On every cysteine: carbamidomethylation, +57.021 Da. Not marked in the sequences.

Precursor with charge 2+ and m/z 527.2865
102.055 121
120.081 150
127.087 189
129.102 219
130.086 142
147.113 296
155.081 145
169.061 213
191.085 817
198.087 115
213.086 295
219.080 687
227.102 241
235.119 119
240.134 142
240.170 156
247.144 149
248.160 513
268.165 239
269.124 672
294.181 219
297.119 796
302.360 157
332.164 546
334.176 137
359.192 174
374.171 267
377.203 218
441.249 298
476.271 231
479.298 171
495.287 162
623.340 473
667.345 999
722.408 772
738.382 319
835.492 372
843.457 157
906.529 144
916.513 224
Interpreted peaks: 147.113 is y1 +K; 248.160 is y2 +T; 377.203 is y3 +E; 476.271 is y4 +V; 623.340 is y5 +F; 722.408 is y6 +V; 835.492 is y7 +I; 906.529 is y8 +A; 219.080 is b2 +M[Oxidation]A; 332.164 is b3 +I; 129.102 is y1-H2O; 130.086 is y1-NH3; 359.192 is y3-H2O; 155.081 is b2-CH4SO; 268.165 is b3-CH4SO; 843.457 is b8-CH4SO; 191.085 is a2; 495.287 is p-CH4SO^2+; 247.144 is int. VF; 102.055 is imm E; 120.081 is imm F
Best match: M[Oxidation]AIVFVETK (99%)
Mods: oxidation on M1; Mass error: +0.8 ppm; Bonds covered: 8 of 8; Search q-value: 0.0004; Taxon: Legionella pneumophila; Order not shown by the fragments: none

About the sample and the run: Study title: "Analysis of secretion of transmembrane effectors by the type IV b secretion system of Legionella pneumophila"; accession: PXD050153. Species: Legionella pneumophila. The protease here was trypsin. Tandem mass spectra were obtained on Q Exactive by means of HCD fragmentation.